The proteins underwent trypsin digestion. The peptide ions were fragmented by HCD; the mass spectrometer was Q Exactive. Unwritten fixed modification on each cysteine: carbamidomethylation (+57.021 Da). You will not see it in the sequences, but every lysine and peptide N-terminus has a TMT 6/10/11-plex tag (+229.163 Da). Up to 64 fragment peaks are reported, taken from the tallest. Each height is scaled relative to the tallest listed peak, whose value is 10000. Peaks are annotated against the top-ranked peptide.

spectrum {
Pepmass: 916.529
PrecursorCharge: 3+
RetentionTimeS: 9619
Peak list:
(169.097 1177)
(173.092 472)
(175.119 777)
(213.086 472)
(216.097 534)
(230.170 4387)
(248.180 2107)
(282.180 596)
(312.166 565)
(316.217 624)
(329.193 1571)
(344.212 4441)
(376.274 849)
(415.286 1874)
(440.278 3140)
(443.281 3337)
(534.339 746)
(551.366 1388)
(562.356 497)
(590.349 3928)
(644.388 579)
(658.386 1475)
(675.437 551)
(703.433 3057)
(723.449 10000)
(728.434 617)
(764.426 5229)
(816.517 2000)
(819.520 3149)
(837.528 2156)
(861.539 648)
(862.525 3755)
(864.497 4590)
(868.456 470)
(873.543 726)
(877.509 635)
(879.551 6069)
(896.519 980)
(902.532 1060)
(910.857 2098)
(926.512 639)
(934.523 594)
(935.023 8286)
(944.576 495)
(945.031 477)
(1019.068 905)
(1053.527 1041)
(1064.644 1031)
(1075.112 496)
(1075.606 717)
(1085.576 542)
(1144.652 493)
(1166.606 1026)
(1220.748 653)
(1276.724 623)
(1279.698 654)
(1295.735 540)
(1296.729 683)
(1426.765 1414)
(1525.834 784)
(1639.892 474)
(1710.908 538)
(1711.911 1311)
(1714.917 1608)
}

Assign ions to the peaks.
175.119: y1
329.193: y3
879.551: y8
440.278: y8^2
1220.748: y11
344.212: b1
443.281: b2
590.349: b3
703.433: b4
816.517: b5
873.543: b6
944.576: b7
658.386: b10^2
764.426: b12^2
877.509: b14^2
935.023: b15^2
1019.068: b17^2
1075.606: b18^2
312.166: y3-17
862.525: y8-17
1144.652: y21-17^2
926.512: b15-17^2
316.217: a1
415.286: a2
562.356: a3
675.437: a4
910.857: parent-17^3
169.097: internal-PA
173.092: internal-AT
213.086: internal-PD
216.097: internal-TN
282.180: internal-PAI
551.366: internal-PAILR
230.170: whole tag

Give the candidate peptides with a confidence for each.
  NVFIIGATNRPDIIDPAILRPGR 0.90

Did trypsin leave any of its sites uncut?
Count: 0.

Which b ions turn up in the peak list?
b1, b2, b3, b4, b5, b6, b7, b10, b12, b14, b15, b17 and b18.